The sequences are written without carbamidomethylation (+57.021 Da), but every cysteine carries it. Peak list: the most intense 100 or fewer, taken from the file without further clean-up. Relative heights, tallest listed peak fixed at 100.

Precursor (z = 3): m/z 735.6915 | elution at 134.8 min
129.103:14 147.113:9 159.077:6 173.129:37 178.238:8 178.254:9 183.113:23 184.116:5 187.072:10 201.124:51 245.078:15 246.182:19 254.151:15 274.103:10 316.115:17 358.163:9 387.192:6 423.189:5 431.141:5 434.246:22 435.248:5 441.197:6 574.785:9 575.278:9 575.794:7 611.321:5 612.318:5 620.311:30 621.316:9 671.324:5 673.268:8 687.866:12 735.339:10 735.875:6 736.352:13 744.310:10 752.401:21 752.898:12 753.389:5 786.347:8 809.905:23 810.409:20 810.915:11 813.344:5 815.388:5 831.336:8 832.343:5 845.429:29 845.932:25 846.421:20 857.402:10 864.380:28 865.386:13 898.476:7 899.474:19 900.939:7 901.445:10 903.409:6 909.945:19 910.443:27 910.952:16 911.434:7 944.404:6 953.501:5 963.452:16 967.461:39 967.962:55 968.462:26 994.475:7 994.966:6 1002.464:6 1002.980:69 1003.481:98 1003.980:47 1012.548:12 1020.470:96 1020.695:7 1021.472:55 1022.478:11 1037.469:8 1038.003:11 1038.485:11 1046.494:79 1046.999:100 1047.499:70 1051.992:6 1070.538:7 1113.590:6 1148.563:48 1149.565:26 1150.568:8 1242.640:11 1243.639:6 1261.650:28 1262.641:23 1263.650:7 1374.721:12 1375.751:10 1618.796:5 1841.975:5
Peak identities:
- 129.103: y(1)-H2O
- 147.113: y(1)
- 159.077: internal SA
- 173.129: a(2)
- 183.113: b(2)-H2O
- 184.116: b(2)-H2O isotope
- 187.072: internal AD
- 201.124: b(2)
- 245.078: internal DE
- 246.182: y(2)
- 254.151: b(3)-H2O
- 274.103: internal SAD
- 316.115: internal ADE
- 358.163: internal DEL
- 387.192: b(4)
- 431.141: internal DEAD
- 434.246: y(4)
- 435.248: y(4) isotope
- 574.785: y(11)++
- 620.311: y(6)
- 621.316: y(6) isotope
- 687.866: y(13)++
- 752.401: y(14)++
- 752.898: y(14)++ isotope
- 809.905: y(15)++
- 810.409: y(15)++ isotope
- 810.915: y(15)++ 2nd isotope
- 831.336: b(8)
- 832.343: b(8) isotope
- 845.429: y(16)++
- 845.932: y(16)++ isotope
- 864.380: y(8)
- 865.386: y(8) isotope
- 900.939: y(17)-H2O++
- 901.445: y(17)-NH3++
- 909.945: y(17)++
- 910.443: y(17)++ isotope
- 910.952: y(17)++ 2nd isotope
- 963.452: y(9)
- 967.461: y(18)++
- 967.962: y(18)++ isotope
- 968.462: y(18)++ 2nd isotope
- 994.475: y(19)-NH3++
- 1002.464: y(10)-H2O
- 1002.980: y(19)++
- 1003.481: y(19)++ isotope
- 1003.980: y(19)++ 2nd isotope
- 1020.470: y(10)
- 1021.472: y(10) isotope
- 1022.478: y(10) 2nd isotope
- 1046.494: y(20)++
- 1046.999: y(20)++ isotope
- 1047.499: y(20)++ 2nd isotope
- 1148.563: y(11)
- 1149.565: y(11) isotope
- 1150.568: y(11) 2nd isotope
- 1242.640: b(12)
- 1243.639: b(12) isotope
- 1261.650: y(12)
- 1374.721: y(13)
- 1618.796: y(15)
Possible peptides:
1) LSADEADELLKGVEDGEGMVK [99%]
Mods: none
Formula: C92H153N23O37S
Precursor error: +0.4 ppm
Matched intensity: 82%
Bonds covered: 17 of 20
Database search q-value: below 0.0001
From protein: Myosin, essential light chain (mlc-3, P53014)
Protein positions: 116-136
Organism: Caenorhabditis elegans

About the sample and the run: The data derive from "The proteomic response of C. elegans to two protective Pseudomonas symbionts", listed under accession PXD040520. Sample species: Caenorhabditis elegans. Experimental condition: material: whole body; genotype: wild type; treatment: Escherichia coli OP50 (control); time: 12 h post L4 (young adult); medium: peptone-free medium plates. Digestion protease: trypsin. Recorded with HCD fragmentation (instrument: Orbitrap Fusion Lumos).